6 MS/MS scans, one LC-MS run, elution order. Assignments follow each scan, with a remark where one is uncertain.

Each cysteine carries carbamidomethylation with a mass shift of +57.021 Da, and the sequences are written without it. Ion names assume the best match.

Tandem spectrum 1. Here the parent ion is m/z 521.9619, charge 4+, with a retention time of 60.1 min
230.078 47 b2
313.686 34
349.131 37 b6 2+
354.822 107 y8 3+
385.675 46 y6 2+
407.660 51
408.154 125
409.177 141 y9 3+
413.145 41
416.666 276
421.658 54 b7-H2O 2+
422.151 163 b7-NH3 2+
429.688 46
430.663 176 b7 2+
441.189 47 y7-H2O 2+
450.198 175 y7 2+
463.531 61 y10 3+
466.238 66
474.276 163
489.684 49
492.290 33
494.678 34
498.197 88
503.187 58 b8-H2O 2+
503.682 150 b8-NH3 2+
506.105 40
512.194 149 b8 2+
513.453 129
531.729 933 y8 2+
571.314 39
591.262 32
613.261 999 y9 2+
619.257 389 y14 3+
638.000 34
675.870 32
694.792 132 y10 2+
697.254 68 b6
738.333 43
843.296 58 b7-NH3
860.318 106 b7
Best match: DNSHNEYYYEEAEHER
Confidence: 0.90
Formula: C88H117N25O35 | Matched intensity: 75%

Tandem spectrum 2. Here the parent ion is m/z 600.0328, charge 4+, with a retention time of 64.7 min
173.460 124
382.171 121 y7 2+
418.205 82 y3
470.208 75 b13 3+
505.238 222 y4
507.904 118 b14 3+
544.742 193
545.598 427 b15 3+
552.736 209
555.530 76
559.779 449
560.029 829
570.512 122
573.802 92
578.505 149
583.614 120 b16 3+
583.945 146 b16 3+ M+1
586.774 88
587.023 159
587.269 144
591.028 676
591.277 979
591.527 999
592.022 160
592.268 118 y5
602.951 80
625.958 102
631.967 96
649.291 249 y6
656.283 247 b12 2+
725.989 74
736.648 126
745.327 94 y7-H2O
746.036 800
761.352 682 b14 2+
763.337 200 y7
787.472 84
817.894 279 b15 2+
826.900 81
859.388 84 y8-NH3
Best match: DGGRDRYSSDTTPLLNGSSQDR
Confidence: 0.90
Formula: C95H153N33O40 | Matched intensity: 32%

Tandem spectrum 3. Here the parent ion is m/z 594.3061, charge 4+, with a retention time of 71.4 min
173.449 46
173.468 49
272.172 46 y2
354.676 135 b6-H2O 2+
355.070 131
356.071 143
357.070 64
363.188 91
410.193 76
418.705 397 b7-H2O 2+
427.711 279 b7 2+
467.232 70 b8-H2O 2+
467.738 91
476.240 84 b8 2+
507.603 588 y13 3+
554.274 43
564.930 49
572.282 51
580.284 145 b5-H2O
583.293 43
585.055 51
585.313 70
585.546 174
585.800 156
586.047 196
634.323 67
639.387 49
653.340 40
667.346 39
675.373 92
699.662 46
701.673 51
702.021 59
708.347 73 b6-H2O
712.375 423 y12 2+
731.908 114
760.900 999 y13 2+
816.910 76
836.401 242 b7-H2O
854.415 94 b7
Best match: ESRPQQQPPALRPEVEMEPR
Confidence: 0.60

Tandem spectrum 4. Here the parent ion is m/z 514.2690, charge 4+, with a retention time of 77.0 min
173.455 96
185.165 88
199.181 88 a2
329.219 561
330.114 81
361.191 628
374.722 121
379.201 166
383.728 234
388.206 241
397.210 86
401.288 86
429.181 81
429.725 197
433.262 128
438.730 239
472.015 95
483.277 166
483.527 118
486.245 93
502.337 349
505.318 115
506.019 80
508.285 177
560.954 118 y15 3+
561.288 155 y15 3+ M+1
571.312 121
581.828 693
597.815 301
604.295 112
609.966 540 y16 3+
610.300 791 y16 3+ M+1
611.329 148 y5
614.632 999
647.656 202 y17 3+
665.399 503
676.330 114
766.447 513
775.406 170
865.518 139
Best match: LLM[+15.9949]SDAQHYGVIVPHTTR
Confidence: 0.60

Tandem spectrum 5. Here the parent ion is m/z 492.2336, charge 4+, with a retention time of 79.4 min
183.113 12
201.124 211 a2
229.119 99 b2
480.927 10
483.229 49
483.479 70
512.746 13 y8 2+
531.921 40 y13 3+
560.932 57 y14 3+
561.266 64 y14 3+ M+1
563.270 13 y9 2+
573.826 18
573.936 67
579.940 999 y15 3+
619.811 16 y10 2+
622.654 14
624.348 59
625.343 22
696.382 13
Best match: DLGSMSHLTGYETDRQR
Confidence: 0.90
Formula: C80H128N26O30S | Matched intensity: 82%

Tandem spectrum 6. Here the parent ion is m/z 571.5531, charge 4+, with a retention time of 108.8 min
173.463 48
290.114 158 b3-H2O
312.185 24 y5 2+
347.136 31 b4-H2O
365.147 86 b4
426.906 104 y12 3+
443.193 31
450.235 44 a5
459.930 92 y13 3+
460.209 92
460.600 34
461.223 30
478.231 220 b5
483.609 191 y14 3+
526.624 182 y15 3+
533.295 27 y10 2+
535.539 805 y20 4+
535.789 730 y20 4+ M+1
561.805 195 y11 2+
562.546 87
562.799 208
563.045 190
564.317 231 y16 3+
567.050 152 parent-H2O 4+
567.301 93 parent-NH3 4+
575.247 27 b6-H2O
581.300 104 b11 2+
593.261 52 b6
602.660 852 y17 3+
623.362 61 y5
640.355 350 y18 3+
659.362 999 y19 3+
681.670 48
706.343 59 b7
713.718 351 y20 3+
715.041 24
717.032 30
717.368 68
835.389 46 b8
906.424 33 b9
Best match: GSYGLDLEAVRGGASNLPHLTR
Confidence: 0.99
Formula: C98H159N31O32 | Matched intensity: 88%

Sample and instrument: Source species: Mus musculus. Experimental condition: run type: fraction series; strain: C57BL/6; material: cerebellum; extract: synaptosome fraction; treatment: DSSO cross-linking; fraction: SCX fraction 18. The digesting enzyme was trypsin. Instrument = LTQ Orbitrap Elite; fragmentation = CID.